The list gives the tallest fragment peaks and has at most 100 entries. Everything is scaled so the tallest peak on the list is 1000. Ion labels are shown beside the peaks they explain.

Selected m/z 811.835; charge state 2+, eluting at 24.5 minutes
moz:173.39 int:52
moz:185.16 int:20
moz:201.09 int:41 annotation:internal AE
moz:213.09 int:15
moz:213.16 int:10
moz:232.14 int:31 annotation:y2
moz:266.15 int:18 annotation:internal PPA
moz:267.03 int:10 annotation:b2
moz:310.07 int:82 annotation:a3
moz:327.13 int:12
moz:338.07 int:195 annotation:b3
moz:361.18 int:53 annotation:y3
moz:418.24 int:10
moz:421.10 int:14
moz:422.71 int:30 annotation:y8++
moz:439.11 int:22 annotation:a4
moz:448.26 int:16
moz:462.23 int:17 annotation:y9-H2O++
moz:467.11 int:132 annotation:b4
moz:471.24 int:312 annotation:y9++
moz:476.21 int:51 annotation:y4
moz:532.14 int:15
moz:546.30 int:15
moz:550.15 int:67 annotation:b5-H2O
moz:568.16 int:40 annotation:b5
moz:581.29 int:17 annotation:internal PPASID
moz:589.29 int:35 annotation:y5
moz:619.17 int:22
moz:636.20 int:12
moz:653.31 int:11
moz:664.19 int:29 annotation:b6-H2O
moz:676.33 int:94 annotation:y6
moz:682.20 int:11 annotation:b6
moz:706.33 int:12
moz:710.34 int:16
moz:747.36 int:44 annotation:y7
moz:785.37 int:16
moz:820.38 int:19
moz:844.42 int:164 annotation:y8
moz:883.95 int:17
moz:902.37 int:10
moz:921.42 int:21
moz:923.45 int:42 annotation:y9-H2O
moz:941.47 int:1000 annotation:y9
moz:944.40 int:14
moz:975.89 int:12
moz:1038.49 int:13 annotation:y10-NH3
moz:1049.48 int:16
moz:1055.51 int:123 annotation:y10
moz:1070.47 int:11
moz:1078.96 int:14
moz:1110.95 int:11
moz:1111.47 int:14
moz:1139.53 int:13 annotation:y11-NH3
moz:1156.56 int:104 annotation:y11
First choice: C[+47.9847]DAETNPPASIDEGR (very likely, 85%)
PTMs: trioxidation on C1
Share of listed intensity explained: 87%
Backbone bonds with an ion: 12 of 14
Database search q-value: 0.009
Source protein: Phage tail sheath protein (FEAC_28460, A0A0D8FR14)
Residues: 479-493
Species: Ferrimicrobium acidiphilum

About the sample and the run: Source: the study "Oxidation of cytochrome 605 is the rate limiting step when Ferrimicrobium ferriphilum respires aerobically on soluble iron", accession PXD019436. The sample was prepared from Ferrimicrobium acidiphilum DSM 19497. Sample conditions: run type: fraction series; strain: DSM 19497; material: cells; fraction: basic reverse phase fraction 09. enzyme=trypsin. These are HCD spectra acquired on Orbitrap Fusion.